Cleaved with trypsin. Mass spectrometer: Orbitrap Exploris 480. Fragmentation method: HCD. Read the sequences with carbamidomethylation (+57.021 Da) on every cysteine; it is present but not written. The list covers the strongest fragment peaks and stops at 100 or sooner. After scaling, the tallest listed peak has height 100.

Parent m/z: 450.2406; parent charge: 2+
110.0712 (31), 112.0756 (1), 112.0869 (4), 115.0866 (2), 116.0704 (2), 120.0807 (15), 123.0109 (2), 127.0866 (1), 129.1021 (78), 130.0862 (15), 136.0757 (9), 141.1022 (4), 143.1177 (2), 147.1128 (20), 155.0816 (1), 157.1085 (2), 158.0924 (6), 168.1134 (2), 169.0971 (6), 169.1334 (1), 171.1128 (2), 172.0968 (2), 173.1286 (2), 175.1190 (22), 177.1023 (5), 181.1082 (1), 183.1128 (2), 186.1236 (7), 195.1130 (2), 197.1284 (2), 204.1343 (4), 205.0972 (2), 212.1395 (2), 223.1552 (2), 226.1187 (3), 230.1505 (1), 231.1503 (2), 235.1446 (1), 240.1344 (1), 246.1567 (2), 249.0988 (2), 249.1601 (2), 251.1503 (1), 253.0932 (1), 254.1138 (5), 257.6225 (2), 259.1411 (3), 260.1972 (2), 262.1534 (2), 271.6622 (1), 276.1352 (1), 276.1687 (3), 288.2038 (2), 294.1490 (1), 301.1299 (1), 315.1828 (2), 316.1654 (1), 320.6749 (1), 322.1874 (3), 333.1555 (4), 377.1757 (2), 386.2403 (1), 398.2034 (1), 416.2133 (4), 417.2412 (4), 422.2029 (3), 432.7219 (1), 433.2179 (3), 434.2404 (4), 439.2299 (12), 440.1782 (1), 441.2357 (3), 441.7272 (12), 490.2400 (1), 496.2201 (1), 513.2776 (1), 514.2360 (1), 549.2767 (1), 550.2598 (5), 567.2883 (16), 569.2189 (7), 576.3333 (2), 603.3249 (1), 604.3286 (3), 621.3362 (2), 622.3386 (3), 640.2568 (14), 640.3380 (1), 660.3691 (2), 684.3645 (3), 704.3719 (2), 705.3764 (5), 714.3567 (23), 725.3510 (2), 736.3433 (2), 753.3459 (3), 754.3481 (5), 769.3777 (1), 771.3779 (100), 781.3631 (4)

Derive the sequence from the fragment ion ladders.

Precursor m/z 450.2406 at 2+ works out to 898.467 Da neutral mass.

Take water plus a proton (19.018) as the start and read the y series from the C-terminus:
y1 175.1190: +156.1012 = R
y2 276.1687: +101.0497 = T
y3 439.2299: +163.0612 = Y
y4 567.2883: +128.0584 = Q
y5 714.3567: +147.0684 = F
y6 771.3779: +57.0212 = G
From the end of the y ladder to the whole peptide (MH+): 128.10 = K

So the match is KGFQYTR, and its mass works out to 898.466 Da.

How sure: confident
Marked peaks:
* 771.38 = y6
* 714.36 = y5
* 175.12 = y1
* 567.29 = y4
* 120.08 = Imm-F
* 441.73 = parent-NH3(2+)
* 439.23 = y3
* 136.08 = Imm-Y
* 186.12 = b2
* 169.10 = b2-NH3
* 158.09 = y1-NH3
* 550.26 = y4-NH3
* 754.35 = y6-NH3
* 177.10 = GF-CO internal
* 333.16 = GFQ internal
* 112.09 = Imm-R-NH3
* 422.20 = y3-NH3
* 276.17 = y2
* 259.14 = y2-NH3
* 441.24 = parent-H2O(2+)
* 168.11 = b2-H2O
* 205.10 = GF internal
* 315.18 = b3-H2O
* 157.11 = y1-H2O
* 549.28 = y4-H2O
* 496.22 = GFQY internal
* 316.17 = b3-NH3
* 276.14 = FQ internal